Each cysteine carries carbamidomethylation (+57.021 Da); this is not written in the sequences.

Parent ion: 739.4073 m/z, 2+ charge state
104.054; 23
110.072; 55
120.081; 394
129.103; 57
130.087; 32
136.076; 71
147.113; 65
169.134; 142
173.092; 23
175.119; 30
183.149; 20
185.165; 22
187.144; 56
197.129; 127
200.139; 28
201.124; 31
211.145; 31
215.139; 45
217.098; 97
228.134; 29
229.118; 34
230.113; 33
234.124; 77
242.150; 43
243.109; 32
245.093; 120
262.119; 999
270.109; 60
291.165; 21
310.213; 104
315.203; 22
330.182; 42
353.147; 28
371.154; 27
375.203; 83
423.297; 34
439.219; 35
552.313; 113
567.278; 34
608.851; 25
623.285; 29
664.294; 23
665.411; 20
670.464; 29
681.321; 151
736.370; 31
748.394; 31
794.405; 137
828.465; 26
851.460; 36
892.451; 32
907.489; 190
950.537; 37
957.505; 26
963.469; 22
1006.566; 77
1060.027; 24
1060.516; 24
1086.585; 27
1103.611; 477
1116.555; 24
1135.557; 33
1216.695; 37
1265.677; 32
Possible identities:
* FNLPVLINQYEK 0.99
Calculated mass: 1476.7977 Da
Precursor mass error: +1.6 ppm
Explained intensity: 77%
Bond coverage: 9 of 11
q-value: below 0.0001
Protein match: Esterase (GPY51_15090, A0A6L9JLC1)
Protein's organism: Photorhabdus laumondii
Order not shown by the fragments: F1-N2, Y10-E11
Annotated peaks:
104.054; 23 "?"
110.072; 55 "?"
120.081; 394 "Imm-F"
129.103; 57 "y1-H2O"
130.087; 32 "y1-NH3"
136.076; 71 "Imm-Y"
147.113; 65 "y1"
169.134; 142 "internal PV-CO"
173.092; 23 "?"
175.119; 30 "?"
183.149; 20 "internal LP-CO"
185.165; 22 "?"
187.144; 56 "?"
197.129; 127 "internal PV"
200.139; 28 "internal NL-CO"
201.124; 31 "?"
211.145; 31 "internal LP"
215.139; 45 "?"
217.098; 97 "?"
228.134; 29 "internal NL"
229.118; 34 "?"
230.113; 33 "?"
234.124; 77 "a2"
242.150; 43 "?"
243.109; 32 "internal NQ"
245.093; 120 "b2-NH3"
262.119; 999 "b2"
270.109; 60 "?"
291.165; 21 "?"
310.213; 104 "internal LPV"
315.203; 22 "?"
330.182; 42 "?"
353.147; 28 "?"
371.154; 27 "?"
375.203; 83 "b3"
423.297; 34 "internal LPVL"
439.219; 35 "y3"
552.313; 113 "y9++"
567.278; 34 "y4"
608.851; 25 "y10++"
623.285; 29 "?"
664.294; 23 "y5-NH3"
665.411; 20 "?"
670.464; 29 "?"
681.321; 151 "y5"
736.370; 31 "?"
748.394; 31 "?"
794.405; 137 "y6"
828.465; 26 "?"
851.460; 36 "?"
892.451; 32 "?"
907.489; 190 "y7"
950.537; 37 "?"
957.505; 26 "?"
963.469; 22 "?"
1006.566; 77 "y8"
1060.027; 24 "?"
1060.516; 24 "?"
1086.585; 27 "y9-NH3"
1103.611; 477 "y9"
1116.555; 24 "?"
1135.557; 33 "?"
1216.695; 37 "y10"
1265.677; 32 "?"

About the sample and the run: The sample was taken from Photorhabdus laumondii. Proteins were proteolysed with trypsin. The spectra were recorded on Q Exactive.